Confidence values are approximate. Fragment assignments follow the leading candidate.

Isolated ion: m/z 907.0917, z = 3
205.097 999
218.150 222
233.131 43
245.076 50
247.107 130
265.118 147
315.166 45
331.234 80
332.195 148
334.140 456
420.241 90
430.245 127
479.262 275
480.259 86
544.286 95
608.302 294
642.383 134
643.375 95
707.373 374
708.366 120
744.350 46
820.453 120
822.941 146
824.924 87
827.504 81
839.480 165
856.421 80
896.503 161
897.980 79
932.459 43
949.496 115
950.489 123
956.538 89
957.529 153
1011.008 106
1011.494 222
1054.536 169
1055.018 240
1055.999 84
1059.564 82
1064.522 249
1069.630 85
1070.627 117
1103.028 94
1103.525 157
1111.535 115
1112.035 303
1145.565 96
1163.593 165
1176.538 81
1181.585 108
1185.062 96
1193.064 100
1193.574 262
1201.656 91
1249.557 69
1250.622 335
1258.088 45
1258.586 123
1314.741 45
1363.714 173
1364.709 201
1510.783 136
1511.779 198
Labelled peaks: [(218.15, "y2 +AK"), (332.20, "y3 +N"), (479.26, "y4 +F"), (608.30, "y5 +E"), (707.37, "y6 +V"), (820.45, "y7 +I"), (949.50, "y8 +E"), (1064.52, "y9 +D"), (1163.59, "y10 +V"), (1250.62, "y11 +S"), (1363.71, "y12 +L"), (1510.78, "y13 +F"), (932.46, "y16²⁺ +N(+0.98)TH"), (1011.49, "y18²⁺ +GT"), (1055.02, "y19²⁺ +S"), (1112.04, "y20²⁺ +N"), (1193.57, "y21²⁺ +Y"), (1258.09, "y22²⁺ +E"), (205.10, "b2 +GF"), (334.14, "b3 +E"), (315.17, "y3-NH3"), (1103.03, "y20-H2O²⁺"), (1103.53, "y20-NH3²⁺"), (1185.06, "y21-NH3²⁺"), (1249.56, "y22-NH3²⁺"), (245.08, "int(DE)"), (1258.59, "y22²⁺ M+1"), (1364.71, "y12 M+1"), (1511.78, "y13 M+1")]
Call: GFEYNSGTN(+0.98)THFLSVDEIVEFNAK 0.85
Modifications: deamidation on N9 | Elemental formula: C122H175N29O42 | Theoretical neutral mass: 2718.2449 Da | Precursor error: +3.1 ppm | Intensity explained: 63% | Backbone bonds with an ion: 18 of 23 | Species: Paracoccus denitrificans | Order not fixed by the main ion series: G1-F2, G7-T8, N9-H11, A23-K24

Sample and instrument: In terms of species, the sample is from Paracoccus denitrificans SD1. Conditions of this sample: material: cells. The protease used was trypsin. Which instrument and fragmentation? Orbitrap Exploris 480 and HCD.